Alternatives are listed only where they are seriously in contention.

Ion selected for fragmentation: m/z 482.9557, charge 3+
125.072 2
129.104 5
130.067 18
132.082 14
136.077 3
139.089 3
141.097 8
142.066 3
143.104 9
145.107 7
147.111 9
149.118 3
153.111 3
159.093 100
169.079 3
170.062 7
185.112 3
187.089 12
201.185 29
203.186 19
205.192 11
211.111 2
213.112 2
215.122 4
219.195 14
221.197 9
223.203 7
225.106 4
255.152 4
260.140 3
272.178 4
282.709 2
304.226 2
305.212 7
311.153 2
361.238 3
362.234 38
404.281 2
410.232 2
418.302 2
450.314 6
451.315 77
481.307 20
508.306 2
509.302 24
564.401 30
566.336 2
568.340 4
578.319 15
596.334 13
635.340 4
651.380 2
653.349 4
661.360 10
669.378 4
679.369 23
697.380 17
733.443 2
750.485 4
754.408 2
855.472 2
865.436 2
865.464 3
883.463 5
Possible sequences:
* [iTRAQ8plex]-GFSTWLK[iTRAQ8plex] | 0.99
Molecular formula: C55[13C]14H107N15[15N]2O16 | Calculated mass: 1445.8492 Da | Precursor mass error: -2.7 ppm | Cleavages seen: 6 of 6 | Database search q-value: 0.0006 | Source protein: Moesin (MSN, P26038) | Position in protein: 54-60 | Precursor neutral mass: 1445.845 Da | Order not fixed by the main ion series: none
Marked peaks:
mz,ion
159.093,W immonium
451.315,y1
362.234,b1
564.401,y2
509.302,b2
679.369,b4-18
481.307,a2
697.380,b4
578.319,b3-18
596.334,b3
305.212,cleaved tag
883.463,b5
568.340,a3
750.485,y3
855.472,a5
282.709,y2^2

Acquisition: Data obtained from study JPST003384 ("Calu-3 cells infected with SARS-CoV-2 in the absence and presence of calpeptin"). The specimen is from Homo sapiens. Experimental condition: strain: Calu-3; material: cells. Proteins were cut into peptides with trypsin. Instrument of acquisition: TripleTOF 5600.